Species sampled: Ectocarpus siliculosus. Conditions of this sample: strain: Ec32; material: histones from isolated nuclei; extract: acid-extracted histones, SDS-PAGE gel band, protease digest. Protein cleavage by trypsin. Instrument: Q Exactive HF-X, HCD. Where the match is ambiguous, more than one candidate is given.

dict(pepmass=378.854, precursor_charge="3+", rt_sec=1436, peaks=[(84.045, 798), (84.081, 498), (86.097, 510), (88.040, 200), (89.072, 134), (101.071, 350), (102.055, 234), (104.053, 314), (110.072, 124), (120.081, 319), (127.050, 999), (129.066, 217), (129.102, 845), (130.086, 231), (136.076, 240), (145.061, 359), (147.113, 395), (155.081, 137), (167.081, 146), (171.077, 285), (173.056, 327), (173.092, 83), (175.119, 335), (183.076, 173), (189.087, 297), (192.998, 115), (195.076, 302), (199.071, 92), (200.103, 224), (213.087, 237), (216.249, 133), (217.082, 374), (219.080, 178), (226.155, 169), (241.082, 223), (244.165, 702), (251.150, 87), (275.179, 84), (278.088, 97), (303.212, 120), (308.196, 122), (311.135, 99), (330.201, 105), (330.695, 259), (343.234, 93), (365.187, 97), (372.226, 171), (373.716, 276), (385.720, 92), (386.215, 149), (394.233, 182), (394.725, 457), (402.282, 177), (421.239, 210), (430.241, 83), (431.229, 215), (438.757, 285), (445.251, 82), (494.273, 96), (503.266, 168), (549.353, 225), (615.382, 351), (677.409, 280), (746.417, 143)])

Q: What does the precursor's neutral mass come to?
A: Neutral mass = 3 × (m/z − 1.00728) = 1133.540 Da.

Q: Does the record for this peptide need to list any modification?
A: No reportable modification.

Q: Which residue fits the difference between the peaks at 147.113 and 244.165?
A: Delta = 97.052; match: proline (P) (residue mass 97.053).

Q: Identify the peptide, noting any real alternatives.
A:
1. GDTDMGSKVPK, probability 0.99

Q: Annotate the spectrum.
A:
Imm-K-NH3	84.081
Imm-D	88.040
Imm-M	104.053
y1-H2O	129.102
y1-NH3	130.086
a2	145.061
y1	147.113
b2	173.056
y2-H2O	226.155
y2	244.165
y6++	308.196
y3	343.234
internal-GSKV	372.226
y7++	373.716
y8++	431.229
y6	615.382
y7	746.417

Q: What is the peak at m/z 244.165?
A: m/z 244.165 is assigned as y2, that is, the last 2 residues (PK), charge 1+.

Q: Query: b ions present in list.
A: b2.

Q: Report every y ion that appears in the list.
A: y1, y2, y3, y6, y7 and y8.

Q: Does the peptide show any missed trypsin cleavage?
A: 1 skipped, after K8.